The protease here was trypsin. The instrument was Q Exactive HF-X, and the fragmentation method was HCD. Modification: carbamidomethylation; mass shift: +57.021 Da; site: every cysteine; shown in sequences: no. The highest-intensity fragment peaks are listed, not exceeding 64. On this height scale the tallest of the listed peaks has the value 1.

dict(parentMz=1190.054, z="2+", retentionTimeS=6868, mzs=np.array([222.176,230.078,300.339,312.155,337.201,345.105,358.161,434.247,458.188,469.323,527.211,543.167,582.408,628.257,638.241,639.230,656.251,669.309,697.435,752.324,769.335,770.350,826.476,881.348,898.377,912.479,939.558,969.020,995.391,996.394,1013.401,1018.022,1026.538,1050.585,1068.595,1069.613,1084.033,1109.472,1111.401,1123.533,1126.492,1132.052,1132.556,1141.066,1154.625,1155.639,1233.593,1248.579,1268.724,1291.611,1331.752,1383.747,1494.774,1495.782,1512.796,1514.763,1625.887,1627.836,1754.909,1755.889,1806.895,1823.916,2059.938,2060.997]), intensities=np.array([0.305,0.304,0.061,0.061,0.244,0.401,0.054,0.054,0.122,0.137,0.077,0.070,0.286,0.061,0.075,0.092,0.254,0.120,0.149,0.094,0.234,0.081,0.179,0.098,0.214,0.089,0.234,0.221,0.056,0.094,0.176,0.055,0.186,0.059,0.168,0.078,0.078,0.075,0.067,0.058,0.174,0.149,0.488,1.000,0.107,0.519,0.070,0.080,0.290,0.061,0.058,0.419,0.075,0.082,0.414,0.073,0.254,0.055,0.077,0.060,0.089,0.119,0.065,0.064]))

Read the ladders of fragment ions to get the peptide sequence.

The precursor is at m/z 1190.054, its charge is 2+, and its neutral mass is 2378.093 Da.

y series, read from the C-terminus, starting from water plus a proton (19.018):
y ion 222.176: +203.158 = an open gap
y ion 337.201: +115.025 = D
y ion 469.323: +132.122 = K(+4.03)
y ion 582.408: +113.085 = L/I
y ion 697.435: +115.027 = D
y ion 826.476: +129.041 = E
y ion 939.558: +113.082 = L/I
y ion 1068.595: +129.037 = E
y ion 1155.639: +87.044 = S
y ion 1268.724: +113.085 = L/I
y ion 1383.747: +115.023 = D
y ion 1512.796: +129.049 = E
y ion 1625.887: +113.091 = L/I
MH+ minus the last y ion: 753.21 = an open gap

b series, reading in from the N-terminus, initial value a proton (1.007):
b2 230.078: +229.071 = tentatively D + N, order unknown
b3 345.105: +115.027 = D
b4 458.188: +113.083 = L/I
b ion 1111.401: +653.213 = an open gap

The complement of y 1625.887 lies 296.03 from b 458.188: an open gap

From these steps alone: (229.071 Da)DL(296.03 Da)LEDLSELEDLK[Label:2H(4)]D(203.158 Da). L stands for leucine or isoleucine, which have the same mass.

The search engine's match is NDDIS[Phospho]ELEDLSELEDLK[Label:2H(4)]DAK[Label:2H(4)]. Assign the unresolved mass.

The gap of 229.071 is ND, calculated 229.070.
The gap of 296.03 is S[Phospho]E, calculated 296.041.
The gap of 203.158 is AK[Label:2H(4)], calculated 203.157.
The peptide's calculated mass is 2378.087 Da.

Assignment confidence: almost certain, 99%
Interpreted peaks: y2 = 222.176, y3 = 337.201, y4 = 469.323, y5 = 582.408, y6 = 697.435, y7 = 826.476, y8 = 939.558, y9 = 1068.595, y10 = 1155.639, y11 = 1268.724, y12 = 1383.747, y13 = 1512.796, y14 = 1625.887, y15 = 1754.909, b2 = 230.078, b3 = 345.105, b4 = 458.188, b9 = 1111.401, y9-H2O = 1050.585, y13-H2O = 1494.774, y13-NH3 = 1495.782, y16-H3PO4 = 1823.916, y16-H3PO4(2+) = 912.479, y17-H3PO4(2+) = 969.020, y18-H3PO4(2+) = 1026.538, y19-H3PO4(2+) = 1084.033, b5-H3PO4 = 527.211, b6-H3PO4 = 656.251, b7-H3PO4 = 769.335, b8-H3PO4 = 898.377, b9-H3PO4 = 1013.401, b10-H3PO4 = 1126.492, b18-H3PO4 = 2059.938, precursor-H3PO4(2+) = 1141.066, int. LED = 358.161